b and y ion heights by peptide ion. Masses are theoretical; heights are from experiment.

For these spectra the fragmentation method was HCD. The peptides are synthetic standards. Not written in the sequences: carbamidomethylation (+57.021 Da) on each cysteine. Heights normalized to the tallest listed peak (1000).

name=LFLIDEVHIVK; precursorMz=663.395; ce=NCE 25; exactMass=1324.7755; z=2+
#m/z (Th)  I(rel)  label
147.113  130  y1+
246.181  110  y2+
261.160  1000  b2+
359.265  80  y3+
374.244  560  b3+
476.777  60  y8++
487.328  70  b4+
496.324  130  y4+
533.319  560  y9++
540.808  20  b9++
595.393  90  y5+
602.355  30  b5+
606.853  300  y10++
724.435  150  y6+
830.466  20  b7+
839.462  800  y7+
952.546  770  y8+
967.525  80  b8+
1065.630  770  y9+
1080.609  70  b9+
1179.677  90  b10+
1212.699  50  y10+

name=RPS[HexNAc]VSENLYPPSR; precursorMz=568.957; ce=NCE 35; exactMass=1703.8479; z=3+
#m/z (Th)  I(rel)  label
175.119  100  y1+
228.632  150  y4++
254.161  10  b2+
262.151  10  y2+
359.204  150  y3+
456.257  1000  y4+
544.273  10  b3+
619.320  250  y5+
722.359  20  b11++
732.404  40  y6+
846.447  40  y7+
859.416  40  b6+
973.458  340  b7+
975.489  20  y8+
1086.543  180  b8+
1346.659  10  b10+

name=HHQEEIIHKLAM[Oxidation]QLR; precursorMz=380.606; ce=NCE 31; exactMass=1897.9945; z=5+
#m/z (Th)  I(rel)  label
138.066  421  b2++
175.119  540  y1+
202.095  39  b3++
266.617  145  b4++
275.125  1000  b2+
288.203  631  y2+
331.138  487  b5++
338.196  53  y8+++
384.868  26  b9+++
387.680  92  b6++
403.184  79  b3+
416.262  368  y3+
438.260  66  y7++
506.790  158  y8++
512.752  53  b8++
532.226  92  b4+
576.799  26  b9++
634.334  66  y5+
661.269  553  b5+
747.418  53  y6+
774.353  211  b6+
887.437  66  b7+

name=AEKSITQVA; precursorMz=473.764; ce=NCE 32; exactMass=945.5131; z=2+
#m/z (Th)  I(rel)  label
189.123  620  y2+
201.087  290  b2+
315.676  100  b6++
317.182  30  y3+
329.182  150  b3+
379.706  230  b7++
416.214  110  b4+
429.240  40  b8++
529.298  300  b5+
630.346  320  b6+
746.441  160  y7+
758.404  1000  b7+
857.473  60  b8+
875.483  20  y8+

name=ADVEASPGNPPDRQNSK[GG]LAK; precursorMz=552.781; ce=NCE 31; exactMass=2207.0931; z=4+
#m/z (Th)  I(rel)  label
147.113  20  y1+
187.071  70  b2+
218.150  20  y2+
286.140  50  b3+
415.182  50  b4+
456.585  260  y11+++
486.219  30  b5+
529.807  20  y8++
545.957  260  y14+++
573.251  50  b6+
574.968  40  y15+++
587.320  20  y9++
635.847  360  y10++
684.373  1000  y11++
727.326  30  b8+
741.395  90  y12++
769.905  140  y13++
818.432  210  y14++
861.948  60  y15++
897.466  60  y16++
961.988  20  y17++

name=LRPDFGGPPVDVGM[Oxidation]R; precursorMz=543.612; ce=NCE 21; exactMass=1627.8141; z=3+
#m/z (Th)  I(rel)  label
239.626  25  y4++
270.192  62  b2+
343.685  50  b6++
372.195  162  b7++
379.176  112  y3+
395.200  38  y7++
420.722  400  b8++
443.726  788  y8++
469.248  238  b9++
472.237  88  y9++
478.244  100  y4+
482.272  25  b4+
518.782  137  b10++
576.296  100  b11++
593.271  312  y5+
625.830  62  b12++
629.341  25  b5+
680.322  125  y13++
686.362  75  b6+
692.340  112  y6+
743.383  1000  b7+
789.392  650  y7+
840.436  38  b8+
886.445  38  y8+
1151.584  25  b11+

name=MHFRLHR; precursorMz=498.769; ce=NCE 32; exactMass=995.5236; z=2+
#m/z (Th)  I(rel)  label
175.119  1000  y1+
269.107  480  b2+
312.178  80  y2+
364.719  90  y5++
411.713  70  b6++
416.175  60  b3+
433.249  80  y6++
572.276  100  b4+
685.360  60  b5+
728.431  60  y5+
822.419  540  b6+

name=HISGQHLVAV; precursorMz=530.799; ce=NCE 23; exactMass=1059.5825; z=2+
#m/z (Th)  I(rel)  label
118.086  10  y1+
189.123  50  y2+
251.150  160  b2+
288.192  50  y3+
330.664  180  b6++
387.206  590  b7++
401.276  10  y4+
436.741  1000  b8++
472.259  710  b9++
523.262  50  b5+
538.335  10  y5+
660.321  90  b6+
773.405  100  b7+
810.447  180  y8+
872.474  40  b8+
923.531  50  y9+

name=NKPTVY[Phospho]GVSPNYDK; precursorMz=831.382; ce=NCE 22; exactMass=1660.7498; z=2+
#m/z (Th)  I(rel)  label
147.113  40  y1+
243.145  470  b2+
262.140  70  y2+
425.203  30  y3+
540.314  90  b5+
636.299  160  y5+
710.313  990  y12++
723.331  160  y6+
758.329  50  b13++
774.361  160  y13++
783.344  70  b6+
879.421  80  y8+
939.434  110  b8+
1026.466  120  b9+
1122.450  140  y9+
1221.519  50  y10+
1322.566  30  y11+
1419.619  1000  y12+
1515.652  50  b13+

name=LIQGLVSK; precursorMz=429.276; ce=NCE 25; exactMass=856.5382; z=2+
#m/z (Th)  I(rel)  label
147.113  20  y1+
227.175  300  b2+
234.145  110  y2+
316.192  50  y6++
333.213  60  y3+
355.234  40  b3+
372.734  80  y7++
412.255  10  b4+
446.297  20  y4+
503.319  280  y5+
631.377  1000  y6+
744.461  140  y7+

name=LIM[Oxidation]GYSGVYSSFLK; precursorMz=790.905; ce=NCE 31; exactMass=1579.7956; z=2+
#m/z (Th)  I(rel)  label
147.113  220  y1+
227.175  450  b2+
260.197  140  y2+
374.211  410  b3+
407.265  100  y3+
431.232  100  b4+
494.297  150  y4+
581.329  260  y5+
594.296  50  b5+
677.821  200  y12++
681.328  30  b6+
734.363  90  y13++
744.393  480  y6+
837.417  50  b8+
843.461  100  y7+
900.483  480  y8+
987.515  1000  y9+
1150.578  250  y10+
1207.599  850  y11+
1354.635  400  y12+

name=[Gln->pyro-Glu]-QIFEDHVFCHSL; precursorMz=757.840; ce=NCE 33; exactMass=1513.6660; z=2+
#m/z (Th)  I(rel)  label
110.071  1000  immonium H
132.102  40  y1+
219.134  120  y2+
225.123  20  b2+
356.193  250  y3+
372.192  100  b3+
450.213  80  y7++
507.727  30  y8++
516.224  120  y4+
572.248  30  y9++
616.261  10  b5+
645.782  40  y10++
648.777  90  b10++
663.292  180  y5+
692.293  200  b11++
753.320  480  b6+
762.360  110  y6+
852.389  340  b7+
899.419  90  y7+
999.457  280  b8+
1014.446  60  y8+
1143.489  40  y9+
1159.488  290  b9+
1296.547  20  b10+

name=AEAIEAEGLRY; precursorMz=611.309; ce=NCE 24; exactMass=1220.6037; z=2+
#m/z (Th)  I(rel)  label
182.081  40  y1+
201.087  550  b2+
272.124  790  b3+
338.182  130  y2+
385.208  260  b4+
419.209  20  y7++
451.266  40  y3+
475.751  70  y8++
508.288  290  y4+
511.269  70  y9++
514.251  140  b5+
520.772  160  b10++
575.791  20  y10++
585.288  70  b6+
637.330  290  y5+
708.367  530  y6+
714.330  40  b7+
771.352  30  b8+
837.410  1000  y7+
884.436  20  b9+
950.494  290  y8+
1021.531  350  y9+
1040.537  30  b10+